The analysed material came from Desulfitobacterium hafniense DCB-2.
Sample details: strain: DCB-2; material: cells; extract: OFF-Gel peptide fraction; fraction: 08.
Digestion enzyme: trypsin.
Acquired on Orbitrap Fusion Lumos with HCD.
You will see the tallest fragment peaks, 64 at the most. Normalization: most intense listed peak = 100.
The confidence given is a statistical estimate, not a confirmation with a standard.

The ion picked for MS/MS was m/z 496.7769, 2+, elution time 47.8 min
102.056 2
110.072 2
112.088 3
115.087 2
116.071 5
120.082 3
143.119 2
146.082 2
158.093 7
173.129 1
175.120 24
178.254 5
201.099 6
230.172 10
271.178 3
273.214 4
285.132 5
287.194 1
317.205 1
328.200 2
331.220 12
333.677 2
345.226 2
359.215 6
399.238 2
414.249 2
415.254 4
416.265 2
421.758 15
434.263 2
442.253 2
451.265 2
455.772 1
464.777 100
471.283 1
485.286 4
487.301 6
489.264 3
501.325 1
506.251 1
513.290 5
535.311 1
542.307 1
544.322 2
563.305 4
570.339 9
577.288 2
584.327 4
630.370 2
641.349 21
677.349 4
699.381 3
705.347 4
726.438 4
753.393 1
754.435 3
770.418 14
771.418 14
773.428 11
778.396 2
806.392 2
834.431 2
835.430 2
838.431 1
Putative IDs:
* (+229.16)-EM(+15.99)AAGIR - 0.99
Chemical formula: C38[13C]4H74N11[15N]O13S
Monoisotopic mass: 991.5324 Da
Precursor error: +6.9 ppm
Matched intensity: 62%
From protein: Putative competence-damage inducible protein (cinA, B8G081)
Observed mass: 991.539 Da
Residues the ladder does not order: none
Marked peaks:
mz,ion
102.06,imm. E
112.09,imm. R-NH3
158.09,y1-NH3+
175.12,y1+
230.17,intact tag
271.18,y2-NH3+
328.20,y3-NH3+
331.22,a1+
345.23,y3+
359.22,b1+
399.24,y4-NH3+
416.27,y4+
442.25,b2-CH4SO+
464.78,precursor-CH4SO++
487.30,y5+
506.25,b2+
513.29,b3-CH4SO+
570.34,y6-CH4SO+
577.29,b3+
584.33,b4-CH4SO+
641.35,b5-CH4SO+
677.35,a5+
705.35,b5+
754.44,b6-CH4SO+